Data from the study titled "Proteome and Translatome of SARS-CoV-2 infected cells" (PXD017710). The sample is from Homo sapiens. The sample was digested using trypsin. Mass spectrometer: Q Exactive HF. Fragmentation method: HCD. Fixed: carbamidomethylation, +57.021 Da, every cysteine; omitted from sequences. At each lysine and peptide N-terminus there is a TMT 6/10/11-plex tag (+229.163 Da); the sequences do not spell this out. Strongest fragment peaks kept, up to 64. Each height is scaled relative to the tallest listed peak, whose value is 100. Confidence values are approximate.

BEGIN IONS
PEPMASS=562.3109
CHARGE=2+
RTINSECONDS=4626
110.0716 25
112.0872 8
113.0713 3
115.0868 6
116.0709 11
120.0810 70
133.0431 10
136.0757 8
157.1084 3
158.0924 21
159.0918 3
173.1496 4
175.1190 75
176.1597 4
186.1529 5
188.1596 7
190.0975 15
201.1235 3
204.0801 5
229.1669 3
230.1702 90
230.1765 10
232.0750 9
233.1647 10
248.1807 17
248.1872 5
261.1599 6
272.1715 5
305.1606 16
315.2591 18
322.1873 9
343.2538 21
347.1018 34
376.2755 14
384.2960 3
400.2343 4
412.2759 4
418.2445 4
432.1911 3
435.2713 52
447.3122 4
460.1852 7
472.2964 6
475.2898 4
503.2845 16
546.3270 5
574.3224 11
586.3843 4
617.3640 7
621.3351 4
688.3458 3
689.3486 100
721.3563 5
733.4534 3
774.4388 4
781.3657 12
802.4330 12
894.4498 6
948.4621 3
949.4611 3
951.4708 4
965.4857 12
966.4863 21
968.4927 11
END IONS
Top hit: LCADLFR (prob. 60%); ICADLFR (prob. 40%)
The I/L forms fit the peaks equally well.
Neutral mass: 1122.607 Da
Fragment ions under the best match: y1 175.1190 | y2 322.1873 | y3 435.2713 | y5 621.3351 | y6 781.3657 | b1 343.2538 | b2 503.2845 | b3 574.3224 | b4 689.3486 | b5 802.4330 | y1-H2O 157.1084 | y1-NH3 158.0924 | y2-NH3 305.1606 | y3-NH3 418.2445 | a1 315.2591 | a2 475.2898 | a3 546.3270 | a5 774.4388 | internal-CA-CO 204.0801 | internal-CA 232.0750 | internal-LF-CO 233.1647 | internal-LF 261.1599 | internal-CAD 347.1018 | internal-CADL 460.1852 | imm(R-NH3) 112.0872 | imm(F) 120.0810 | imm(C(cam)) 133.0431 | cleaved tag 230.1702